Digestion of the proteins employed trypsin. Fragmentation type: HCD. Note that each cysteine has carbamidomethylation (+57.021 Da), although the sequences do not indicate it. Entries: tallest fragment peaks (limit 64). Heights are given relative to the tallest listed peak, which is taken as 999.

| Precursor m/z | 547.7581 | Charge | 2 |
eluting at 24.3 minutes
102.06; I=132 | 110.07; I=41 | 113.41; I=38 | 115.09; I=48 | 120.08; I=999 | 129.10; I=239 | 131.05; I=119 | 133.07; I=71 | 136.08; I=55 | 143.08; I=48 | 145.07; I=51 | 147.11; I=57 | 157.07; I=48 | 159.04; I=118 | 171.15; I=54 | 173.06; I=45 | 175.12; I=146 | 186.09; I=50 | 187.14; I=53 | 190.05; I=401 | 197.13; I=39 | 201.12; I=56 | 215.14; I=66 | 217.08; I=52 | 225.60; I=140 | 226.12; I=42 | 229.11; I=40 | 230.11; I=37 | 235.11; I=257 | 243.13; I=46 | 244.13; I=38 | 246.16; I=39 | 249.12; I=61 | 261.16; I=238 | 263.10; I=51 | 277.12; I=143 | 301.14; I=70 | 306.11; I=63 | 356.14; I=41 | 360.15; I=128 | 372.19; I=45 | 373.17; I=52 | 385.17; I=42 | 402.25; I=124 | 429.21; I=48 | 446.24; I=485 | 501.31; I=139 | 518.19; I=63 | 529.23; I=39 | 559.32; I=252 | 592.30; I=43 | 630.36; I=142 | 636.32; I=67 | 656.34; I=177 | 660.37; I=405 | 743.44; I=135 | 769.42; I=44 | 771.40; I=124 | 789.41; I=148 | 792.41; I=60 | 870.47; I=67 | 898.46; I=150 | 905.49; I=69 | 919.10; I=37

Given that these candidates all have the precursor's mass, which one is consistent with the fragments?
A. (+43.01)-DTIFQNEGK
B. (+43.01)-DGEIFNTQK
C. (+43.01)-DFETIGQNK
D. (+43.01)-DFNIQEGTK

The answer is C. b and y ion matches: 3 for A, 2 for B, 8 for C and 4 for D.

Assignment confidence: probable
Fragment assignments: y1 +K = 147.11, y2 +N = 261.16, y4 +GQ = 446.24, y5 +I = 559.32, y6 +T = 660.37, y7 +E = 789.41, b1 +(+43.01)-D = 159.04, b2 +F = 306.11, y1-18 = 129.10, y2-17 = 244.13, y3-17 = 372.19, y4-17 = 429.21, y7-18 = 771.40, b4-18 = 518.19, a1 = 131.05, internal-GQ = 186.09, internal-TI-28 = 187.14, internal-TI-18 = 197.13, internal-TI = 215.14, internal-FE-28 = 249.12, internal-FE = 277.12, E immonium = 102.06, F immonium = 120.08